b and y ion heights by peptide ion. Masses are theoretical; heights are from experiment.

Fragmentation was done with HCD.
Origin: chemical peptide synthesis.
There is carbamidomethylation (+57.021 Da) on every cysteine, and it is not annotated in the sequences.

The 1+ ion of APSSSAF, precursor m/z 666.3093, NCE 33
166.09; 250 [y1] | 169.10; 1000 [b2] |
237.12; 400 [y2] | 256.13; 860 [b3] |
343.16; 700 [b4] | 430.19; 500 [b5] |
501.23; 610 [b6] | 595.27; 850 [y6]

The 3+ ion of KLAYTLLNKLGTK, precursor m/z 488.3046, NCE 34
147.11; 280 [y1] | 242.19; 80 [b2] |
248.16; 93 [y2] | 273.68; 40 [y5 2+] |
289.17; 13 [b5 2+] | 305.18; 373 [y3] |
313.22; 67 [b3] | 330.71; 93 [y6 2+] |
387.25; 187 [y7 2+] | 418.27; 533 [y4] |
443.79; 120 [y8 2+] | 476.29; 147 [b4] |
494.31; 227 [y9 2+] | 546.36; 293 [y5] |
575.85; 240 [y10 2+] | 577.33; 400 [b5] |
611.36; 360 [y11 2+] | 658.90; 40 [b12 2+] |
660.40; 1000 [y6] | 667.91; 253 [y12 2+] |
690.42; 427 [b6] | 773.49; 693 [y7] |
803.50; 67 [b7] | 886.57; 227 [y8] |
917.55; 40 [b8] | 987.62; 213 [y9] |
1150.68; 53 [y10] | 1221.72; 13 [y11]

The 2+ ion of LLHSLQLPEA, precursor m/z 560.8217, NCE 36
219.10; 110 [y2] | 227.18; 310 [b2] |
316.15; 1000 [y3] | 364.23; 190 [b3] |
429.23; 100 [y4] | 451.27; 220 [b4] |
564.35; 140 [b5] | 692.41; 530 [b6] |
805.49; 250 [b7] | 894.47; 130 [y8]

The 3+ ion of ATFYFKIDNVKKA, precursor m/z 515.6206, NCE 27
173.09; 280 [b2] | 218.15; 140 [y2] |
280.18; 20 [y5 2+] | 320.16; 20 [b3] |
337.70; 10 [y6 2+] | 346.24; 50 [y3] |
394.24; 20 [y7 2+] | 445.31; 10 [y4] |
531.82; 360 [y9 2+] | 559.36; 40 [y5] |
613.35; 650 [y10 2+] | 674.38; 50 [y6] |
686.88; 1000 [y11 2+] | 728.40; 20 [b12 2+] |
737.41; 170 [y12 2+] | 787.47; 60 [y7] |
915.56; 40 [y8] | 1062.63; 30 [y9]

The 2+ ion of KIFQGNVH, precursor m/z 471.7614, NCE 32
156.08; 1000 [y1] | 242.19; 101 [b2] |
255.15; 188 [y2] | 369.19; 43 [y3] |
426.21; 304 [y4] | 554.27; 116 [y5] |
688.38; 43 [b6] | 701.34; 884 [y6] |
787.45; 101 [b7] | 814.42; 275 [y7]

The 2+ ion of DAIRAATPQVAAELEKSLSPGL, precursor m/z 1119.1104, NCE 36
132.10; 20 [y1] | 187.07; 20 [b2] |
189.12; 60 [y2] | 286.18; 1000 [y3] |
300.16; 60 [b3] | 373.21; 440 [y4] |
456.26; 160 [b4] | 527.29; 140 [b5] |
547.80; 540 [b11 2+] | 573.32; 40 [y6] |
583.32; 320 [b12 2+] | 598.33; 280 [b6] |
647.84; 160 [b13 2+] | 699.38; 980 [b7] |
701.42; 160 [y7] | 704.38; 60 [b14 2+] |
768.90; 60 [b15 2+] | 796.43; 40 [b8] |
830.46; 80 [y8] | 832.95; 40 [b16 2+] |
876.47; 520 [b17 2+] | 924.49; 580 [b9] |
933.01; 120 [b18 2+] | 976.53; 220 [b19 2+] |
1023.56; 380 [b10] | 1053.56; 40 [b21 2+] |
1061.60; 40 [y21 2+] | 1094.60; 320 [b11] |
1165.63; 220 [b12] | 1294.68; 360 [b13] |
1407.76; 140 [b14] | 1536.80; 120 [b15]

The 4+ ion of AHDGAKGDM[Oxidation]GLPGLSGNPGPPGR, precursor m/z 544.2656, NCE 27
175.12; 10 [y1] | 209.10; 140 [b2] |
213.63; 130 [y4 2+] | 290.66; 970 [y6 2+] |
324.13; 30 [b3] | 329.19; 50 [y3] |
347.69; 40 [y7 2+] | 408.52; 10 [b13 3+] |
426.25; 400 [y4] | 446.22; 10 [b14 3+] |
452.19; 20 [b5] | 475.23; 80 [b15 3+] |
478.70; 20 [b10 2+] | 483.27; 380 [y5] |
494.23; 10 [b16 3+] | 532.25; 20 [b17 3+] |
535.24; 270 [b11 2+] | 553.29; 20 [y12 2+] |
580.32; 1000 [y6] | 583.77; 30 [b12 2+] |
612.28; 470 [b13 2+] | 668.82; 370 [b14 2+] |
694.36; 50 [y7] | 712.34; 110 [b15 2+] |
740.85; 160 [b16 2+] | 751.38; 40 [y8] |
797.87; 200 [b17 2+] | 838.42; 30 [y9] |
956.39; 10 [b10] | 1069.47; 240 [b11]